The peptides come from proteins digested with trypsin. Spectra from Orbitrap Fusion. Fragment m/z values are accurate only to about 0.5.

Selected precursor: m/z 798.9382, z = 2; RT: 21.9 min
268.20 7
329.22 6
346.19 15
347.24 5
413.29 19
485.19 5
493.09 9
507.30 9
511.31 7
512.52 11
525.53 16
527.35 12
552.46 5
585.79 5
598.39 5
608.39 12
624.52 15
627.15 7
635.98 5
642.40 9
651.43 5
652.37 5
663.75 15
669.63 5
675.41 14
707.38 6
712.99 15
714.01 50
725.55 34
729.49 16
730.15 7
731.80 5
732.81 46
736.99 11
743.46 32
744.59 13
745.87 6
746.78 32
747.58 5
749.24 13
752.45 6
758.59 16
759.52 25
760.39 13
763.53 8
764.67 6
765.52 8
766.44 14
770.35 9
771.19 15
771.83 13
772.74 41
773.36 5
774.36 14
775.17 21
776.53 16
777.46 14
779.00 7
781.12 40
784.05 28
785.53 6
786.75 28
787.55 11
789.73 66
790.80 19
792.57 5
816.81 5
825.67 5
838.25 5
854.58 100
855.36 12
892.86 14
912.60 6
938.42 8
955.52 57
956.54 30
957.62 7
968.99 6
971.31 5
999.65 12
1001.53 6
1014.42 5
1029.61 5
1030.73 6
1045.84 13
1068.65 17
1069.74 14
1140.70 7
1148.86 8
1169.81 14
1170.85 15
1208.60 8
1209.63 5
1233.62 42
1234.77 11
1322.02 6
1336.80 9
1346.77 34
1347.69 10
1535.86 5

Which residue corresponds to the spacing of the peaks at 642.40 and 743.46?
The spacing of 101.06 matches threonine (T), whose residue mass is 101.05.

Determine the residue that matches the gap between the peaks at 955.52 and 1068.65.
Subtraction gives 113.13, which matches the residue mass of leucine or isoleucine (L/I) (113.08).

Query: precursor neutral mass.
1595.862 Da, from (m/z − 1.00728) × 2.

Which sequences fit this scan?
1. AVSAVTITPGSTVHTR - confident

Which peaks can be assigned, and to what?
[(329.22, "b4"), (413.29, "y3"), (511.31, "b6-H2O"), (624.52, "b7-H2O"), (642.40, "b7"), (714.01, "y14++"), (725.55, "b8-H2O"), (743.46, "b8"), (744.59, "b8 isotope"), (763.53, "y15++"), (789.73, "precursor-H2O++"), (854.58, "y8"), (955.52, "y9"), (956.54, "y9 isotope"), (1068.65, "y10"), (1069.74, "y10 isotope"), (1169.81, "y11")]

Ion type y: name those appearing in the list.
y3, y8, y9, y10, y11, y14 and y15.

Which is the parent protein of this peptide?
Lectin like domain-containing protein (PTZ04_13110, A0ABT5US26), residues 394 to 409 (other genes whose proteins hold it: 2).

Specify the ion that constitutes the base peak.
The ion at m/z 854.58 is y8, corresponding to the last 8 residues (PGSTVHTR), charge 1+.